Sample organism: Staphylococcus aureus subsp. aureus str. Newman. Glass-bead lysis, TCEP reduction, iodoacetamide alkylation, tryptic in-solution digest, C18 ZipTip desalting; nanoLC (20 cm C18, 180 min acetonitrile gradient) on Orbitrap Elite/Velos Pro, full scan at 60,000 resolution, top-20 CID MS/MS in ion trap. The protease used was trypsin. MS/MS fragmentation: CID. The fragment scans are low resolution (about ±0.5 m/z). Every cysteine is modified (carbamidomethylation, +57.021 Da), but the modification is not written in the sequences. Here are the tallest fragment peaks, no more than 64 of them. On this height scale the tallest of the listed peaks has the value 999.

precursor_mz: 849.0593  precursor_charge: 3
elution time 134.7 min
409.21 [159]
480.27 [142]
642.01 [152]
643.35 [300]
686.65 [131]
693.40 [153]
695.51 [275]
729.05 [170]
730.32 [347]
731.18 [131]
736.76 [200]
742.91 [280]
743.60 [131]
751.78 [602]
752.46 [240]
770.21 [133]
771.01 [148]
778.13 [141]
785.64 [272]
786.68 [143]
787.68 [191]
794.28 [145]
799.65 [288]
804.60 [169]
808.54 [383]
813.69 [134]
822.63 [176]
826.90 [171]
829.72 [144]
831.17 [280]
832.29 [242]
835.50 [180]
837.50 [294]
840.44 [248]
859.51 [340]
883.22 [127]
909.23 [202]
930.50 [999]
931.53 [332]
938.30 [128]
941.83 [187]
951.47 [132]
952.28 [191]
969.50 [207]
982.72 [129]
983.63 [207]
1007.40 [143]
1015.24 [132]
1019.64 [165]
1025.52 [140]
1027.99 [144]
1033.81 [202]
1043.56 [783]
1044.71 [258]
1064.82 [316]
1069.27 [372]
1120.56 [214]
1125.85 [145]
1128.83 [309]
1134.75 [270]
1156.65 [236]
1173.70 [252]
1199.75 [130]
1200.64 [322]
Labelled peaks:
m/z 930.50: y8
m/z 1043.56: y9
m/z 751.78: b13^2
m/z 808.54: b14^2
m/z 1069.27: b19^2
m/z 730.32: y6
m/z 859.51: y7
m/z 931.53: y8 13C
m/z 643.35: y5
m/z 742.91: b13-H2O^2
m/z 695.51: b12^2
m/z 1134.75: b20^2
m/z 1044.71: y9 13C
m/z 1156.65: y10
m/z 1033.81: b18^2
m/z 952.28: b17^2
m/z 409.21: y3
m/z 480.27: y4
m/z 1025.52: y9-H2O
m/z 731.18: y6 13C
m/z 883.22: y15^2
Hits:
#1 MVHNGIEYADMQLIAESYAMMK (very high, 99%)
Calculated mass: 2544.1521 Da; Mass error: +1.6 ppm; Matched intensity: 46%; Cleavages seen: 10 of 21; From protein: 6-phosphogluconate dehydrogenase, decarboxylating (gnd, Q931R3); Protein positions: 183-204; Taxon: Staphylococcus aureus; Neutral mass: 2544.156 Da; Order not fixed by the main ion series: M1-E7, Y8-Q12, M21-K22